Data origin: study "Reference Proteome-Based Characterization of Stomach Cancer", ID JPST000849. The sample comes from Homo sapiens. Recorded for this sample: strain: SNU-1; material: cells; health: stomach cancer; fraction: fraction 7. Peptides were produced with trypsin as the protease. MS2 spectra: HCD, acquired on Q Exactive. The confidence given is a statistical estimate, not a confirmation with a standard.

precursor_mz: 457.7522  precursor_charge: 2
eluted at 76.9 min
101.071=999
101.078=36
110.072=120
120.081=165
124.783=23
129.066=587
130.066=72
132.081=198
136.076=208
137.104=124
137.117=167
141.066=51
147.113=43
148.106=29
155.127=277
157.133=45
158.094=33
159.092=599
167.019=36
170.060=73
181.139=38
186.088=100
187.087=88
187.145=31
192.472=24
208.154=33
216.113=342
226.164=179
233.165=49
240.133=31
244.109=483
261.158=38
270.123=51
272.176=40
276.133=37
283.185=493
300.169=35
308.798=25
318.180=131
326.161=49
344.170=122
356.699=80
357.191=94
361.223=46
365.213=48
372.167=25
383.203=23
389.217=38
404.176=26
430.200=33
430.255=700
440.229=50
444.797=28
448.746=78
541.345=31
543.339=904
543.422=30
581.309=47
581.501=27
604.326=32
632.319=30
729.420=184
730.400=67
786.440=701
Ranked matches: {"GAGWLFGAK(+8.01)": "99%"}
Theoretical neutral mass: 913.4901 Da; Error: -0.3 ppm; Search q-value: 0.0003; Species: Homo sapiens; Measured neutral mass: 913.490 Da; Stretches of unproven order: G1-A2
Assignments: y1 (155.127), y2 (226.164), y3 (283.185), y4 (430.255), y5 (543.339), y5 2+ (272.176), y6 (729.420), y6 2+ (365.213), y7 (786.440), b2 (129.066), b3 (186.088), b4 (372.167), b6 (632.319), y1-H2O (137.117), y2-H2O (208.154), y6-NH3 2+ (356.699), a2 (101.071), a3 (158.094), a4 (344.170), a6 (604.326), prec-H2O 2+ (448.746), int. GW-CO (216.113), int. LF-CO (233.165), int. GW (244.109), int. LF (261.158), int. FGA (276.133), int. WL (300.169), int. LFG (318.180), int. GWL (357.191), int. LFGA (389.217), F immonium (120.081), W immonium (159.092)